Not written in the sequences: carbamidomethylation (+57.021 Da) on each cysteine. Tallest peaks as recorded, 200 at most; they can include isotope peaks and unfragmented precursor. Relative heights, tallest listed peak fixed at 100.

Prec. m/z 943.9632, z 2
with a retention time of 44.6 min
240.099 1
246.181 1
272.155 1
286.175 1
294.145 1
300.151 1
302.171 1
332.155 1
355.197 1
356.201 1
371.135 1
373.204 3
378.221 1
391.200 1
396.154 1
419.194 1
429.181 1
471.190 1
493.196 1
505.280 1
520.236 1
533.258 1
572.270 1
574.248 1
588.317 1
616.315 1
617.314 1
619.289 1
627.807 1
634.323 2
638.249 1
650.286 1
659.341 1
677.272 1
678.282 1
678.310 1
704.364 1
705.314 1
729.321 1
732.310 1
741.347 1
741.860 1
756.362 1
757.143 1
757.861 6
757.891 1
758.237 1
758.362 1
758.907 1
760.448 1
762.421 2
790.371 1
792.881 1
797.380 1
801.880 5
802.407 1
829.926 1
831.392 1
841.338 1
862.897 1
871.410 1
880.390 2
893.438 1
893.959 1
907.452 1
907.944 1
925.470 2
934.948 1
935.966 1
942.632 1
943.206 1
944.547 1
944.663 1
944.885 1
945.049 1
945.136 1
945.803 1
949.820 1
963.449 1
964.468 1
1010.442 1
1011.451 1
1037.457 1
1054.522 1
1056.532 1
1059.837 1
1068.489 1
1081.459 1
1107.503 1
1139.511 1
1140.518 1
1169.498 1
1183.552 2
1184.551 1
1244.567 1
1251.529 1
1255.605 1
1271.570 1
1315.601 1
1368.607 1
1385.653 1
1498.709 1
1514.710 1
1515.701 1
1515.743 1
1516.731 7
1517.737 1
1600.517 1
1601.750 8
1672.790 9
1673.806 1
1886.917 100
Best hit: TLASPYAEEYKEQMVK (99%)
Modifications: none
Theoretical neutral mass: 1885.9132 Da
Error: -0.7 ppm
Bond coverage: 12 of 15
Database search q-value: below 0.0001
From protein: Apolipoprotein A-I-2 (O57524)
Measured neutral mass: 1885.912 Da
Fragment annotation: 246.181 [y2] | 286.175 [b3] | 355.197 [b4-H2O] | 356.201 [b4-H2O 13C] | 373.204 [b4] | 419.194 [int ASPY] | 493.196 [int YAEE] | 505.280 [y4] | 616.315 [y5-H2O] | 617.314 [y5-H2O 13C] | 619.289 [y10-NH3 2+] | 627.807 [y10 2+] | 634.323 [y5] | 704.364 [b7] | 757.861 [y12 2+] | 758.362 [y12 2+ 13C] | 762.421 [y6] | 893.438 [y15 2+] | 925.470 [y7] | 934.948 [p-H2O 2+] | 1054.522 [y8] | 1107.503 [b10-H2O] | 1183.552 [y9] | 1184.551 [y9 13C] | 1514.710 [y12] | 1515.701 [y12 13C] | 1601.750 [y13] | 1672.790 [y14] | 1673.806 [y14 13C] | 1886.917 [p]

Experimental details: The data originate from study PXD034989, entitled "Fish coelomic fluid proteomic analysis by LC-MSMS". Proteins were subjected to digestion with trypsin. Instrument of acquisition: timsTOF Pro.